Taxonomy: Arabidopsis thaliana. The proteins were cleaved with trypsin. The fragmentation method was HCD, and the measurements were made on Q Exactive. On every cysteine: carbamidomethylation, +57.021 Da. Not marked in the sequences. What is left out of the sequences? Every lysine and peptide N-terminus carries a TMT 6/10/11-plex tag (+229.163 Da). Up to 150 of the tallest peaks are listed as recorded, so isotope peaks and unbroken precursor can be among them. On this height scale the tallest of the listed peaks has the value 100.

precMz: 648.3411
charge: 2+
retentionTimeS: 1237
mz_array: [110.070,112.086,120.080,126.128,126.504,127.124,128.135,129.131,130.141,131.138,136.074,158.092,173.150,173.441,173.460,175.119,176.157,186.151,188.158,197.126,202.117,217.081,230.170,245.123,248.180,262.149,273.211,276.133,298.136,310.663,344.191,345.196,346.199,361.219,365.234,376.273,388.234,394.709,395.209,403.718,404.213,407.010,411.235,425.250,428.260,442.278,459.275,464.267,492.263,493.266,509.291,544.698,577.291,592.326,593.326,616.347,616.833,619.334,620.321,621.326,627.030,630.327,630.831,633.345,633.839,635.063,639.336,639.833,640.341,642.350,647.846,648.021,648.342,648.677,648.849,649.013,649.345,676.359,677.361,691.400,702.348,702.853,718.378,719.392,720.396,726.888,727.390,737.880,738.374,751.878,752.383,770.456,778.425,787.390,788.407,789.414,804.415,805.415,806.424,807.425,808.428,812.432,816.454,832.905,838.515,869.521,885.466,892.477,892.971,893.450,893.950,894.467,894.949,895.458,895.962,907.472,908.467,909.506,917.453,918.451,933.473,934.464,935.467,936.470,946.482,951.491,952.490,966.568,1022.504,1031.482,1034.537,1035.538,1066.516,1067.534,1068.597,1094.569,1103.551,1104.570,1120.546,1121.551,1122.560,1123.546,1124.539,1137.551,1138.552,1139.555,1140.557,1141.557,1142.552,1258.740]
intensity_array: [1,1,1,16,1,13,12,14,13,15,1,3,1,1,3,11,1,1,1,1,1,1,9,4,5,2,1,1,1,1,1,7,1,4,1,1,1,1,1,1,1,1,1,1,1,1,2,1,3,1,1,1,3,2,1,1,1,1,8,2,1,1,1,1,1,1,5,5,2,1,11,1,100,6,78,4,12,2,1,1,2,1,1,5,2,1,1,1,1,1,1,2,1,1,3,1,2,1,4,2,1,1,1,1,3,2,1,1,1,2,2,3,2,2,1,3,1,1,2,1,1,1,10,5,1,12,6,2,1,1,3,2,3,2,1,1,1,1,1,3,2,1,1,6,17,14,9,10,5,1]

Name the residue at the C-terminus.
That is arginine (R).

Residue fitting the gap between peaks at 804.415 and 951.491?
Taking the difference yields 147.076, in agreement with phenylalanine (F), residue mass 147.068.

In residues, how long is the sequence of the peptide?
The peptide is 9 residues long.

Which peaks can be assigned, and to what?
648.342 -> prec++, 648.849 -> prec++ iso1, 126.128 -> reporter ion, 131.138 -> reporter ion, 129.131 -> reporter ion, 127.124 -> reporter ion, 130.141 -> reporter ion, 128.135 -> reporter ion, 951.491 -> y8, 649.345 -> prec++ iso2, 175.119 -> y1, 935.467 -> b6, 230.170 -> intact tag, 620.321 -> b3, 345.196 -> b1, 952.490 -> y8 iso1, 639.336 -> prec-H2O++, 936.470 -> b6 iso1, 639.833 -> prec-H2O++ iso1, 719.392 -> b4, 806.424 -> b5, 361.219 -> y3, 245.123 -> y2-NH3, 1034.537 -> b7, 492.263 -> b2, 158.092 -> y1-NH3, 1121.551 -> b8, 577.291 -> y5, 788.407 -> b5-H2O, 907.472 -> a6, 807.425 -> b5 iso1, 621.326 -> b3 iso1, 917.453 -> b6-H2O, 676.359 -> y6, 804.415 -> y7, 720.396 -> b4 iso1, 1122.560 -> b8 iso1, 592.326 -> a3, 640.341 -> prec-H2O++ iso2, 262.149 -> y2, 1035.538 -> b7 iso1, 805.415 -> y7 iso1, 344.191 -> y3-NH3, 217.081 -> SE internal, 691.400 -> a4, 276.133 -> FQ internal, 934.464 -> y8-NH3, 778.425 -> a5, 120.080 -> imm(F), 787.390 -> y7-NH3, 1103.551 -> b8-H2O, 933.473 -> y8-H2O, 789.414 -> b5-H2O iso1, 677.361 -> y6 iso1, 918.451 -> b6-H2O iso1, 346.199 -> b1 iso1, 464.267 -> a2, 112.086 -> imm(R-NH3), 593.326 -> a3 iso1, 493.266 -> b2 iso1, 808.428 -> b5 iso2

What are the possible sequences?
DFQVSEVSR, 0.99